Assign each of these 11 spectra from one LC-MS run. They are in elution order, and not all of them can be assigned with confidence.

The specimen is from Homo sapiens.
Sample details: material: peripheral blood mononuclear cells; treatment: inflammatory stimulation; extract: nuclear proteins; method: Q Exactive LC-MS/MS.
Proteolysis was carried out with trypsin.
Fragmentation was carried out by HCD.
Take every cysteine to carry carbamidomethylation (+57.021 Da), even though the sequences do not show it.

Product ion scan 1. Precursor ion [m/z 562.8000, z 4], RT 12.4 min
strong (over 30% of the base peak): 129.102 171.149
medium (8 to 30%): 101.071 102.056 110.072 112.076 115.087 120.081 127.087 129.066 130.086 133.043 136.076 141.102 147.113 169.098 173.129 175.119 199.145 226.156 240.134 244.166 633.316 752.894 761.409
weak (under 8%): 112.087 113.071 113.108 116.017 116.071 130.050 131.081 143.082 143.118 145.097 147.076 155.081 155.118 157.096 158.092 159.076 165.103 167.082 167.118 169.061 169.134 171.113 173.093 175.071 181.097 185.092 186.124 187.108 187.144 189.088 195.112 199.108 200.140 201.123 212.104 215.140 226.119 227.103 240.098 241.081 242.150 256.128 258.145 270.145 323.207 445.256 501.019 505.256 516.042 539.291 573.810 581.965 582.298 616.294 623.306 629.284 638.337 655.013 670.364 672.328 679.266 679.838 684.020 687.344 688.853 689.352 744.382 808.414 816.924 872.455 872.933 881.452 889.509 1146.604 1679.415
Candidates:
  VVSSIEQKTEGAEKKQQMAR as its M+1 isotope, very likely
Matched peaks: 101.071: Q immonium | 102.056: E immonium | 112.087: R-17 immonium | 158.092: y1-17 | 171.149: a2 | 175.119: y1 | 199.145: b2 | 445.256: y7^2 | 505.256: y4 | 573.810: y10^2 | 616.294: y5-17 | 633.316: y5 | 679.838: b13^2 | 688.853: y12^2 | 689.352: y12^2 M+1 | 744.382: y6-17 | 752.894: y13^2 | 761.409: y6 | 808.414: y14-17^2 | 816.924: y14^2 | 872.455: y15-18^2 | 872.933: y15-17^2 | 881.452: y15^2 | 889.509: y7 | 1146.604: y10

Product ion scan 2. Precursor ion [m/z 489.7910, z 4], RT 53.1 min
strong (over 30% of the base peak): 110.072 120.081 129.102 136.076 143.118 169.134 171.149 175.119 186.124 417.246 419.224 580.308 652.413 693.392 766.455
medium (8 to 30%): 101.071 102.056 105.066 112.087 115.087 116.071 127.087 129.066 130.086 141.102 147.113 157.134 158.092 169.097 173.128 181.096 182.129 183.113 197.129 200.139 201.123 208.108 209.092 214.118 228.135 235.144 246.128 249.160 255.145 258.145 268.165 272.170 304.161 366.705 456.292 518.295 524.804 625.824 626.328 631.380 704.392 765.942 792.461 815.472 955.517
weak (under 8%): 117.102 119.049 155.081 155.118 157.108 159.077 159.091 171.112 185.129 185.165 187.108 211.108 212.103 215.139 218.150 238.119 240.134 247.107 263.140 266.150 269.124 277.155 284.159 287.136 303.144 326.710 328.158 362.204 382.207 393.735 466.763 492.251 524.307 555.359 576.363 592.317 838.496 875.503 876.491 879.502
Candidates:
  VVQVYRKKYVIYIER, near certain
Matched peaks: 101.071: Q immonium | 102.056: E immonium | 112.087: R-17 immonium | 136.076: Y immonium | 157.108: y1-18 | 158.092: y1-17 | 171.149: a2 | 175.119: y1 | 287.136: y2-17 | 304.161: y2 | 417.246: y3 | 576.363: internal YRKK | 580.308: y4 | 693.392: y5 | 765.942: y11^2 | 792.461: y6 | 815.472: y12^2 | 879.502: y13^2 | 955.517: y7

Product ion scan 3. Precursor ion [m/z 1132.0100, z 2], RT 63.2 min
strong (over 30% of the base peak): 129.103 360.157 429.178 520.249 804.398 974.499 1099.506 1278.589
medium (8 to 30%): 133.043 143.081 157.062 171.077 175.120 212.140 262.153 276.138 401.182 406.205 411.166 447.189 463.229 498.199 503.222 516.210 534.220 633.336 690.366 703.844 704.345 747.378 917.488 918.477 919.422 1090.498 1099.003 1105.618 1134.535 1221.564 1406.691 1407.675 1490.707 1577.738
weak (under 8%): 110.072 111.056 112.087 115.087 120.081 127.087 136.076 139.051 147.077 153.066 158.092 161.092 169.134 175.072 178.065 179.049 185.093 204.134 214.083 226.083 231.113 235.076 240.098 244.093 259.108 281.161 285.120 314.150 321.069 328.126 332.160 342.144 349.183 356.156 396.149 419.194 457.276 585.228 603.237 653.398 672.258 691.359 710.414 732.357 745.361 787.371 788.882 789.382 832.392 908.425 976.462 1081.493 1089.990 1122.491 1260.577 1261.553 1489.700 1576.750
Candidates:
  Q(deam)FTSSSSMKGSCGIGGGIGGGSSR, likely
  QFTSSSSMKGSCGIGGGIGGGSSR as its M+1 isotope, long shot
The 1 Da shift has two readings: isotope or deamidation.
Matched peaks, taking the likeliest candidate: 112.087: R-17 immonium | 120.081: F immonium | 133.043: C(cam) immonium | 147.077: internal SS-28 | 157.062: internal SS-18 | 158.092: y1-17 | 175.072: internal SS | 175.120: y1 | 259.108: b2-18 | 262.153: y2 | 332.160: y3-17 | 349.183: y3 | 360.157: b3-18 | 406.205: y4 | 447.189: b4-18 | 463.229: y5 | 503.222: y6-17 | 520.249: y6 | 534.220: b5-18 | 633.336: y7 | 690.366: y8 | 703.844: y16^2 | 704.345: y16^2 M+1 | 747.378: y9 | 787.371: y10-17 | 804.398: y10 | 917.488: y11 | 974.499: y12 | 1134.535: y13 | 1221.564: y14 | 1260.577: y15-18 | 1261.553: y15-17 | 1278.589: y15 | 1406.691: y16

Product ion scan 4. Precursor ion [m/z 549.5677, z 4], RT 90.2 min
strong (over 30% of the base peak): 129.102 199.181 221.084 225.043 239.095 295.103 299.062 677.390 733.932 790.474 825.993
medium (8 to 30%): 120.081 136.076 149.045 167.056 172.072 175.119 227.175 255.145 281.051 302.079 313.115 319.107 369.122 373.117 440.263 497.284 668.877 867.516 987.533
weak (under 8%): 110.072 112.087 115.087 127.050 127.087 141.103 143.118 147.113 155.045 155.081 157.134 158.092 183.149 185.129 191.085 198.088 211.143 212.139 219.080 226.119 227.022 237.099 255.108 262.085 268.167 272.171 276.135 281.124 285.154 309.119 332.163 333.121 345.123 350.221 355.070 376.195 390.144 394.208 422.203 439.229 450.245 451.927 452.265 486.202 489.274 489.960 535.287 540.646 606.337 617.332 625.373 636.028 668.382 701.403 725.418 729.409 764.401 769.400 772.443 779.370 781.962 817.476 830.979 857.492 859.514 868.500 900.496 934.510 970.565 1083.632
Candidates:
  LIGNM(ox)ALLPIRSQFKGPAPR, near certain
Matched peaks: 112.087: R-17 immonium | 120.081: F immonium | 158.092: y1-17 | 175.119: y1 | 199.181: a2 | 226.119: internal GPA | 227.175: b2 | 255.145: y2-17 | 272.171: y2 | 285.154: internal IGN | 319.107: internal GNM(ox) | 332.163: internal M(ox)AL | 333.121: internal NM(ox)A | 390.144: internal GNM(ox)A | 440.263: y4 | 451.927: y12^3 | 497.284: y5 | 625.373: y6 | 668.382: y12-18^2 | 668.877: y12-17^2 | 677.390: y12^2 | 725.418: y13-17^2 | 733.932: y13^2 | 772.443: y7 | 781.962: y14-17^2 | 790.474: y14^2 | 817.476: y15-17^2 | 825.993: y15^2 | 900.496: y8 | 987.533: y9

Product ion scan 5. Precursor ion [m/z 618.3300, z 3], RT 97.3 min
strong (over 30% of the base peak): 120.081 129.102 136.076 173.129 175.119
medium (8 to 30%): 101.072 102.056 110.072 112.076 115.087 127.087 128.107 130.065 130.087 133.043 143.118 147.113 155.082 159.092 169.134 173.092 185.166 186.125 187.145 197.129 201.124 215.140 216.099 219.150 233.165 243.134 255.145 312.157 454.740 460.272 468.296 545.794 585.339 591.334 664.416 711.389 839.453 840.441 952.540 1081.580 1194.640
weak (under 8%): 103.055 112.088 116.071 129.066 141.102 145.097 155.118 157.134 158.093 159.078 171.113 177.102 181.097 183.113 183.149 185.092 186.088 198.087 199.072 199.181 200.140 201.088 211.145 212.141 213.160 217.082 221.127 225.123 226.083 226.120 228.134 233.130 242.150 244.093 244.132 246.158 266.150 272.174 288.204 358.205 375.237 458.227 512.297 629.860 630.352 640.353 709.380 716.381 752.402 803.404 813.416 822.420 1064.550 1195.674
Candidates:
  TVN(deam)TLEIELQAQHSLR, very likely
Matched peaks: 101.072: Q immonium | 102.056: E immonium | 110.072: H immonium | 112.088: R-17 immonium | 158.093: y1-17 | 173.129: a2 | 175.119: y1 | 183.113: b2-18 | 201.124: b2 | 288.204: y2 | 358.205: y3-17 | 375.237: y3 | 512.297: y4 | 640.353: y5 | 711.389: y6 | 822.420: y7-17 | 839.453: y7 | 952.540: y8 | 1064.550: y9-17 | 1081.580: y9

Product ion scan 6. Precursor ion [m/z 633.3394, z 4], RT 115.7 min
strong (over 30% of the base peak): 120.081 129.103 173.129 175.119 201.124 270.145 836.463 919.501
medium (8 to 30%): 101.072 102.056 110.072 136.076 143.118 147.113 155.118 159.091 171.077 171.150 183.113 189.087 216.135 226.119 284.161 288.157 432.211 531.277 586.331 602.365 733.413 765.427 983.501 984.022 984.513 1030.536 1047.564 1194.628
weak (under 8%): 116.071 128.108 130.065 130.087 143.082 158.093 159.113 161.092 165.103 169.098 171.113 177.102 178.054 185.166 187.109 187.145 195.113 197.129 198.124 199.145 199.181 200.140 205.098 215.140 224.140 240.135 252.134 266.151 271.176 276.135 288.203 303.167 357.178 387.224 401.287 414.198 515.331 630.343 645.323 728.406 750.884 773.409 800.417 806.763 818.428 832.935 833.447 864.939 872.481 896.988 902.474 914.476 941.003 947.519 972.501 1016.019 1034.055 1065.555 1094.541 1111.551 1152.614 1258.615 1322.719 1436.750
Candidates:
  ISTVVSSKEVNKFQM(ox)AYSNLLR, near certain
Matched peaks: 101.072: Q immonium | 102.056: E immonium | 120.081: F immonium | 136.076: Y immonium | 158.093: y1-17 | 159.113: internal VS-28 | 161.092: internal ST-28 | 169.098: internal VS-18 | 171.077: internal ST-18 | 171.150: internal VV-28 | 173.129: a2 | 175.119: y1 | 183.113: b2-18 | 187.109: internal VS | 189.087: internal ST | 198.124: internal SK-18 | 199.145: internal VV | 201.124: b2 | 216.135: internal SK | 270.145: internal STV-18 | 271.176: y2-17 | 276.135: internal FQ | 284.161: b3-18 | 288.157: internal STV | 288.203: y2 | 303.167: internal SSK | 387.224: internal STVV | 401.287: y3 | 432.211: internal SSKE | 515.331: y4 | 602.365: y5 | 750.884: y12^2 | 765.427: y6 | 800.417: y13^2 | 836.463: y7 | 864.939: y14^2 | 914.476: b9-17 | 919.501: y8-64 | 972.501: y16^2 | 983.501: y8 | 984.022: y17-64^2 | 1016.019: y17^2 | 1047.564: y9-64 | 1065.555: y18^2 | 1094.541: y9-17 | 1111.551: y9 | 1194.628: y10-64 | 1258.615: y10 | 1322.719: y11-64

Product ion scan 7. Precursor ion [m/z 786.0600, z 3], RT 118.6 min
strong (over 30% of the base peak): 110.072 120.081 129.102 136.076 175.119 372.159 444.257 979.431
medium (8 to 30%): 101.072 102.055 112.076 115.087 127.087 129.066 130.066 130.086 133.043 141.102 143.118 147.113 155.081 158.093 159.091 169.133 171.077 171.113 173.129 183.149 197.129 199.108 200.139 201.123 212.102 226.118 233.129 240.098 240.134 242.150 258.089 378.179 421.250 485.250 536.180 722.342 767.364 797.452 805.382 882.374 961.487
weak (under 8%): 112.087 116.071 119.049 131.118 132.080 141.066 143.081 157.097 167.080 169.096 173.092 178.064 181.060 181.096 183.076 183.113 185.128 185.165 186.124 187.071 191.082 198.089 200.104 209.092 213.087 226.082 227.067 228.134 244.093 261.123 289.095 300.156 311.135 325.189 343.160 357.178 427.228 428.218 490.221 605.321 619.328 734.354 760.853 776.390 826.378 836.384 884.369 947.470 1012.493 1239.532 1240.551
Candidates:
  QIMLVKKEFPYPCYDPATR, very likely
Matched peaks: 101.072: a1 | 102.055: E immonium | 112.087: R-17 immonium | 120.081: F immonium | 133.043: C(cam) immonium | 136.076: Y immonium | 158.093: y1-17 | 175.119: y1 | 242.150: b2 | 427.228: y4-17 | 444.257: y4 | 490.221: y8^2 | 536.180: internal PCYD | 722.342: y6 | 882.374: y7 | 979.431: y8 | 1239.532: y10

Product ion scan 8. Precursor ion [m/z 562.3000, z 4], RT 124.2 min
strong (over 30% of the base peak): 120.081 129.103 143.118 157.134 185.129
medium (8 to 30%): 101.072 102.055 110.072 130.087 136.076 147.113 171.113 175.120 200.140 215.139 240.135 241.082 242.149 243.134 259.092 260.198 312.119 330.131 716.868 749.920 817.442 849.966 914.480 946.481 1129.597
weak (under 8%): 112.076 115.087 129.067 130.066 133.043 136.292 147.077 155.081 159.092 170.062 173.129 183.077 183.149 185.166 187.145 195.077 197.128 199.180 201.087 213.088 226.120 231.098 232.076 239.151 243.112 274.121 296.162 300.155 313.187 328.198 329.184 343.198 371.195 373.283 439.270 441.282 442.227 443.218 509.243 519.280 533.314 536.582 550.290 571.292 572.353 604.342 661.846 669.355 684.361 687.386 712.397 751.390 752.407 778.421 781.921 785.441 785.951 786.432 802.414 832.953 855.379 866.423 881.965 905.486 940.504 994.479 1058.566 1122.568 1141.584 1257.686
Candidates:
  LAGLEEALQKAKQDM(ox)ACLLK, near certain
Matched peaks: 101.072: Q immonium | 102.055: E immonium | 129.103: y1-18 | 130.087: y1-17 | 133.043: C(cam) immonium | 147.113: y1 | 157.134: a2 | 185.129: b2 | 187.145: y3^2 | 242.149: b3 | 260.198: y2 | 300.155: internal GLE | 312.119: internal EEA-18 | 313.187: internal ALQ | 328.198: internal QKA | 330.131: internal EEA | 371.195: internal AGLE | 373.283: y3 | 441.282: internal ALQK | 443.218: internal LEEA | 533.314: y4 | 604.342: y5 | 684.361: b7 | 687.386: y6-64 | 716.868: y12-17^2 | 751.390: y6 | 781.921: y13^2 | 785.441: y14-64^2 | 802.414: y7-64 | 817.442: y14^2 | 849.966: y15-64^2 | 866.423: y7 | 881.965: y15^2 | 946.481: y16^2 | 994.479: y8 | 1058.566: y9-64 | 1122.568: y9

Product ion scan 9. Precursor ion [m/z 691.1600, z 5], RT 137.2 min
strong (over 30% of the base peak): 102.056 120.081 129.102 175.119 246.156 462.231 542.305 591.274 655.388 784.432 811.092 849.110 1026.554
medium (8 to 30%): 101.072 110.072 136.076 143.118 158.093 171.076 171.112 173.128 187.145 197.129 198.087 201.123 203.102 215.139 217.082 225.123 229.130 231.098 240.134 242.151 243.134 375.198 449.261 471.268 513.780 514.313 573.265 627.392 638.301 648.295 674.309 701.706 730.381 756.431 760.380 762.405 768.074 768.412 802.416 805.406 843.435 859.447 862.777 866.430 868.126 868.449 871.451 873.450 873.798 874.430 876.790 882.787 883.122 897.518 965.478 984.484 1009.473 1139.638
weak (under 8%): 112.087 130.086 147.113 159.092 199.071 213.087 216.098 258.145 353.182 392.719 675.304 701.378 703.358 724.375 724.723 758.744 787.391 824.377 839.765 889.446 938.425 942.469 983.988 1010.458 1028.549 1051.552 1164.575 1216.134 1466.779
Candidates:
  RTVNALEIELQAQHNLRDSLENTLTESEAR as its M+1 isotope, very likely
Matched peaks: 101.072: Q immonium | 102.056: E immonium | 110.072: H immonium | 112.087: R-17 immonium | 158.093: y1-17 | 173.128: internal TV-28 | 175.119: y1 | 187.145: internal TL-28 | 197.129: internal TL-18 | 198.087: internal NT-18 | 199.071: internal ES-18 | 201.123: internal TV | 203.102: internal TE-28 | 213.087: internal TE-18 | 215.139: internal TL | 216.098: internal NT | 217.082: internal ES | 225.123: internal LE-18 | 229.130: y2-17 | 231.098: internal TE | 242.151: internal LQ | 243.134: internal LE | 246.156: y2 | 375.198: y3 | 392.719: b7^2 | 449.261: b8^2 | 462.231: y4 | 471.268: b4 | 513.780: b9^2 | 514.313: a5 | 542.305: b5 | 573.265: y5-18 | 591.274: y5 | 627.392: a6 | 655.388: b6 | 674.309: y6-18 | 675.304: y6-17 | 701.378: b18^3 | 701.706: b18^3 M+1 | 730.381: b19^3 | 756.431: a7 | 768.074: b20^3 | 768.412: b20^3 M+1 | 784.432: b7 | 787.391: y7-18 | 805.406: y7 | 811.092: b21^3 | 849.110: b22^3 | 859.447: b15^2 | 882.787: b23^3 | 883.122: b23^3 M+1 | 897.518: b8 | 983.988: y17-18^2 | 984.484: y17-17^2 | 1026.554: b9 | 1051.552: b18^2 | 1139.638: b10 | 1216.134: b21^2 | 1466.779: b13

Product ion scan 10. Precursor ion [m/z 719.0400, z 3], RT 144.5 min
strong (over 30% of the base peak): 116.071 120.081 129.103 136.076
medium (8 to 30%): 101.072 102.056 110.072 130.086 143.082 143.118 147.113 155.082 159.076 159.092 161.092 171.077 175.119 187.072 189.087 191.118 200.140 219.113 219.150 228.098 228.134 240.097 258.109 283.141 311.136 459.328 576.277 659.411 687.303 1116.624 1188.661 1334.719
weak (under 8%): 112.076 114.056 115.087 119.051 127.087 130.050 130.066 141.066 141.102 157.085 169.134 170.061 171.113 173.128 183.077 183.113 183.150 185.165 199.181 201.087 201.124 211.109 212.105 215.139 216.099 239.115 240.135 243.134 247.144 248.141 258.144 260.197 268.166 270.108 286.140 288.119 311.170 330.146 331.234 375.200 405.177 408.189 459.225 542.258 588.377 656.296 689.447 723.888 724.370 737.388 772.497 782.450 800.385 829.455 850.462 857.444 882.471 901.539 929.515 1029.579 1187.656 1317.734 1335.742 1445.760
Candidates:
  STGEAFVQFASQEIAEKALK as its M+1 isotope, very likely
Matched peaks: 101.072: Q immonium | 102.056: E immonium | 120.081: F immonium | 129.103: y1-18 | 130.086: y1-17 | 147.113: y1 | 161.092: a2 | 171.077: b2-18 | 189.087: b2 | 228.098: b3-18 | 240.097: internal GEA-18 | 258.109: internal GEA | 260.197: y2 | 270.108: internal TGE-18 | 288.119: internal TGE | 331.234: y3 | 375.200: internal FVQ | 405.177: internal GEAF | 459.328: y4 | 588.377: y5 | 659.411: y6 | 772.497: y7 | 901.539: y8 | 1029.579: y9 | 1116.624: y10 | 1187.656: y11 | 1188.661: y11 M+1 | 1334.719: y12 | 1445.760: y13-17

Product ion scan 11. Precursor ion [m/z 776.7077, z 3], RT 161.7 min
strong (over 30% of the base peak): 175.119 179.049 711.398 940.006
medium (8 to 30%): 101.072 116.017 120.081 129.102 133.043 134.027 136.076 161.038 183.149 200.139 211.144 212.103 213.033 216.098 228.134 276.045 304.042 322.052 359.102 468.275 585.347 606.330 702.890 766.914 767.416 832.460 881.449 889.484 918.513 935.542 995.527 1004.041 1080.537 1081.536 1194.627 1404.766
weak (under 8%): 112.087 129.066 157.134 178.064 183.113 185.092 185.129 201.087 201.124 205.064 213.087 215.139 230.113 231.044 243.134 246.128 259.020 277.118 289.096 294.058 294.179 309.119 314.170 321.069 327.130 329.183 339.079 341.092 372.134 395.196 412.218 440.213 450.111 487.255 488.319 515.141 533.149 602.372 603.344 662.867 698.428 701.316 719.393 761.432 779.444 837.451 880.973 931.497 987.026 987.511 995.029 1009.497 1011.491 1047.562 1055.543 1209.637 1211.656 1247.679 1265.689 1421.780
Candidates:
  CCQ(deam)TNIEPIFEGYISALRR, very likely
Matched peaks: 112.087: R-17 immonium | 120.081: F immonium | 133.043: a1 | 136.076: Y immonium | 157.134: internal AL-28 | 175.119: y1 | 183.113: internal IS-18 | 183.149: internal PI-28 | 185.129: internal AL | 200.139: internal NI-28 | 201.124: internal IS | 211.144: internal PI | 215.139: internal IE-28 | 216.098: internal TN | 228.134: internal NI | 243.134: internal IE | 277.118: internal FE | 321.069: b2 | 329.183: internal TNI | 450.111: b3 | 468.275: y8^2 | 487.255: internal EPIF | 533.149: b4-18 | 585.347: y5-17 | 602.372: y5 | 606.330: y10^2 | 662.867: y11^2 | 698.428: y6-17 | 702.890: y12-17^2 | 711.398: y12^2 | 766.914: y13-18^2 | 767.416: y13-18^2 M+1 | 832.460: y14^2 | 880.973: y15-17^2 | 889.484: y15^2 | 918.513: y8-17 | 931.497: y16-17^2 | 935.542: y8 | 940.006: y16^2 | 995.527: y17-18^2 | 1047.562: y9-17 | 1194.627: y10-17 | 1211.656: y10 | 1404.766: y12-17 | 1421.780: y12